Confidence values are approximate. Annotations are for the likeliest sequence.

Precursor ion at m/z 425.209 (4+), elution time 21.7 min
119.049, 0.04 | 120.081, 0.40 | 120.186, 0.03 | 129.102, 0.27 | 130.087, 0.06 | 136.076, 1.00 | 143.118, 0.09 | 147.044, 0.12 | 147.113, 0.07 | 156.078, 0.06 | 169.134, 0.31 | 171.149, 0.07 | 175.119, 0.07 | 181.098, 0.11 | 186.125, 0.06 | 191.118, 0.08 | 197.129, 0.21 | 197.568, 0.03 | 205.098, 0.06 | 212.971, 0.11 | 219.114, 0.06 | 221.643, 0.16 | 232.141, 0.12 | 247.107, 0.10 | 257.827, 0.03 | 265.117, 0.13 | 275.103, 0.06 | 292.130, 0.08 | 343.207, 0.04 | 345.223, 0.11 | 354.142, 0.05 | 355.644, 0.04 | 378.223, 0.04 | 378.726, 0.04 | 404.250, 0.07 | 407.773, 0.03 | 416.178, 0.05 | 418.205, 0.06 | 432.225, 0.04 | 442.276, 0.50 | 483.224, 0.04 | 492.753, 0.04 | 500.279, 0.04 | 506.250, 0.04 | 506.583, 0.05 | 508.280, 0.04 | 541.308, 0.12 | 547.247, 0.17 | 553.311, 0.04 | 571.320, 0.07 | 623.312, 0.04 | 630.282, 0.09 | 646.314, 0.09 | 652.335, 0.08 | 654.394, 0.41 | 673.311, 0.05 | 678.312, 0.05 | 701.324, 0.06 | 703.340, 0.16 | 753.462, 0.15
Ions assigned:
| m/z | ion |
|---|---|
| 175.12 | y1 |
| 232.14 | y2 |
| 345.22 | y3 |
| 442.28 | y4 |
| 221.64 | y4^2 |
| 571.32 | y5 |
| 378.73 | y7^2 |
| 500.28 | y9^2 |
| 292.13 | b2 |
| 275.10 | b2-NH3 |
| 416.18 | DKDG internal |
| 136.08 | immonium Y |
Likeliest peptide: YQYEDKDGKQ(+0.98)PLGR
ID confidence: 99%
Modifications: deamidation on Q10 | Elemental formula: C74H112N20O26 | Backbone bonds with an ion: 8 of 13 | Order not fixed by the main ion series: Y1-Q2, Y3-D5, K6-D7, G8-K9

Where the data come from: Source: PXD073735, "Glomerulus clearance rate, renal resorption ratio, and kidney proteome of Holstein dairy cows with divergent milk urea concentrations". Sample from Bos taurus. Recorded for this sample: strain: German Holstein; material: kidney cortex and medulla; medium: total mixed ration, 15% crude protein. Proteins were proteolysed with trypsin. Spectrometer: Q Exactive HF.